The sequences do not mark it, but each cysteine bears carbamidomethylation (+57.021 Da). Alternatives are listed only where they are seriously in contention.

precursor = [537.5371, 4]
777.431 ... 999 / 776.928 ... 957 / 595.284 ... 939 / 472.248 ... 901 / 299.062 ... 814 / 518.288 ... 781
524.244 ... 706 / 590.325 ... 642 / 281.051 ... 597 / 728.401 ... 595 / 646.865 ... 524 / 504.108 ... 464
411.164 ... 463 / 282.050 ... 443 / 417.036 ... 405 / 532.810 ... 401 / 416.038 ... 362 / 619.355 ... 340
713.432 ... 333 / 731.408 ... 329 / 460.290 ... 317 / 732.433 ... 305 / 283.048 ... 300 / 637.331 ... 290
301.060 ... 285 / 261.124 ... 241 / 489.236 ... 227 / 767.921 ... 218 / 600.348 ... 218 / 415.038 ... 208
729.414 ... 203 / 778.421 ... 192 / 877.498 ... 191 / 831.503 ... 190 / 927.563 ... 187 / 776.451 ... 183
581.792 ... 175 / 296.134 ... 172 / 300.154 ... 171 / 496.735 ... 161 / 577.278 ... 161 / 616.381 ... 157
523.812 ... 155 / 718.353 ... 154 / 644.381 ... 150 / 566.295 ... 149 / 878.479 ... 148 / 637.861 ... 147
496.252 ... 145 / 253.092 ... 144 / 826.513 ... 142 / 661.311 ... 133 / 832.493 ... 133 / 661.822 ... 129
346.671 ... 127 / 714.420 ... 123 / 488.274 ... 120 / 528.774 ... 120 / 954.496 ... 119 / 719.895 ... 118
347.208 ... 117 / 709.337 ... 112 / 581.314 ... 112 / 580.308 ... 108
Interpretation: SHADLAPYIDHTLLKPEAR, very strong, 99%
PTMs: none | Chemical formula: C96H151N27O29 | Calculated monoisotopic mass: 2146.1171 Da | Mass error: +1.0 ppm | Matched intensity: 56% | Backbone bonds with an ion: 13 of 18 | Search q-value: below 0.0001 | Protein match: Deoxyribose-phosphate aldolase (deoC, A0A7Y4IIG1) | Location: 52-70 | Taxon: Myxococcus xanthus | Precursor neutral mass: 2146.119 Da
Peak labels:
  472.248 y4
  600.348 y5
  713.432 y6
  826.513 y7
  927.563 y8
  532.810 y9++
  590.325 y10++
  646.865 y11++
  728.401 y12++
  776.928 y13++
  518.288 y13+++
  296.134 b3
  411.164 b4
  524.244 b5
  595.284 b6
  346.671 b7++
  661.311 b12++
  523.812 y9-H2O++
  581.314 y10-H2O++
  637.861 y11-H2O++
  719.895 y12-NH3++
  767.921 y13-H2O++
  577.278 b6-H2O
  496.252 a5
  253.092 int DH
  261.124 int PY
  300.154 int ADL
  489.236 int PYID
  777.431 y13++ M+1

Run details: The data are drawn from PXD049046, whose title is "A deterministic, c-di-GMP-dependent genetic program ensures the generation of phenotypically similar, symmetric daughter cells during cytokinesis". The sample was taken from Myxococcus xanthus. The sample: material: cells; treatment: biotin 100 µM and cephalexin 35 µg/ml; time: 4 h; medium: 1% CTT liquid medium; extract: streptavidin enrichment of biotinylated proteins, on-bead tryptic digest. Proteins were proteolysed with trypsin. Tandem mass spectra were obtained on Orbitrap Exploris 480 by means of HCD fragmentation.